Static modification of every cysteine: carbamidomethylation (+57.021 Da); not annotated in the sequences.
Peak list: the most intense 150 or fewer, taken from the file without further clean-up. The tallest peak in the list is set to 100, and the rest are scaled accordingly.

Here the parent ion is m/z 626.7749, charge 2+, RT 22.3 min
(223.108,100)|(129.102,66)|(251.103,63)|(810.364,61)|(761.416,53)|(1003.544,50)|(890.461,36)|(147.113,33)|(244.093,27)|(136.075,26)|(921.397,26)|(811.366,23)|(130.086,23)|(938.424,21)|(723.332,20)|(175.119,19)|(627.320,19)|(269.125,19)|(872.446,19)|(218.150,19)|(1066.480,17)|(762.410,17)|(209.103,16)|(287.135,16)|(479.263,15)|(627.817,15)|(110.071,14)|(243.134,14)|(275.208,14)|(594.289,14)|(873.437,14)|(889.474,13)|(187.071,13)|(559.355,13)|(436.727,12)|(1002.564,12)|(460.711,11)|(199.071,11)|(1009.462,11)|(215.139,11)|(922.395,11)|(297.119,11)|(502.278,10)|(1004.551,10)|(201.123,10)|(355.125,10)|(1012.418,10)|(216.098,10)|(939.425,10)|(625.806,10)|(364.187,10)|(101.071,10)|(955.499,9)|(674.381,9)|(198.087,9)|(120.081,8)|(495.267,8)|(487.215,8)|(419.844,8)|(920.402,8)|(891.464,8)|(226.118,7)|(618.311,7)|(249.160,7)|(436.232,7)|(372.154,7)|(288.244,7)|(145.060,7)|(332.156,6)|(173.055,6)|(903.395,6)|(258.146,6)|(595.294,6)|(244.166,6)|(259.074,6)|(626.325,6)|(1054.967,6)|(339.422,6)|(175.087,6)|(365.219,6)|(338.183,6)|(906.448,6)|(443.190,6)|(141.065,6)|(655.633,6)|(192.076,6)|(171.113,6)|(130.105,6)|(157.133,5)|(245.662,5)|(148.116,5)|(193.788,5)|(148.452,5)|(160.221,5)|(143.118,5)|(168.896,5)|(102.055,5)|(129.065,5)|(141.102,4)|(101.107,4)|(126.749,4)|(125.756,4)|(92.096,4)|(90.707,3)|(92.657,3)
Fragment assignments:
| m/z | ion |
|---|---|
| 101.07 | imm. Q |
| 101.11 | imm. K |
| 102.06 | imm. E |
| 120.08 | imm. F |
| 129.10 | y1-18 |
| 130.09 | y1-17 |
| 130.11 | y1-18 isotope |
| 147.11 | y1 |
| 148.12 | y1 isotope |
| 187.07 | b2 |
| 201.12 | y2-17 |
| 216.10 | a3 |
| 218.15 | y2 |
| 244.09 | b3 |
| 269.13 | AQS-18 internal |
| 287.14 | AQS internal |
| 297.12 | b4-18 |
| 365.22 | y3 |
| 372.15 | N(+0.98)GAQ internal |
| 443.19 | b5 |
| 460.71 | y8-18(2+) |
| 479.26 | y4 |
| 594.29 | y5 |
| 595.29 | y5 isotope |
| 723.33 | y6 |
| 810.36 | y7 |
| 811.37 | y7 isotope |
| 921.40 | y8-17 |
| 922.40 | y8-17 isotope |
| 938.42 | y8 |
| 939.43 | y8 isotope |
| 1009.46 | y9 |
| 1066.48 | y10 |
Best match: AN(+0.98)GAQSEDNFAK (98%)
Elemental formula: C51H77N15O22
Calculated mass: 1251.5368 Da
Explained intensity: 38%
Bonds covered: 10 of 11
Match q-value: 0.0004
Observed mass: 1251.535 Da
Order taken from the database: A1-N2

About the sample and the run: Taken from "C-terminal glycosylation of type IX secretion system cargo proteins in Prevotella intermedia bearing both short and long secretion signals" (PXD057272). The sample was obtained from Prevotella intermedia ATCC 25611 = DSM 20706. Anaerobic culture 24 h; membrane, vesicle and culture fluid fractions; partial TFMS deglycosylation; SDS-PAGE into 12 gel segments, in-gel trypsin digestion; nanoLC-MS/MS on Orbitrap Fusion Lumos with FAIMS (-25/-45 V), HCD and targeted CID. Cleaved with trypsin. MS/MS acquired on Orbitrap Fusion Lumos.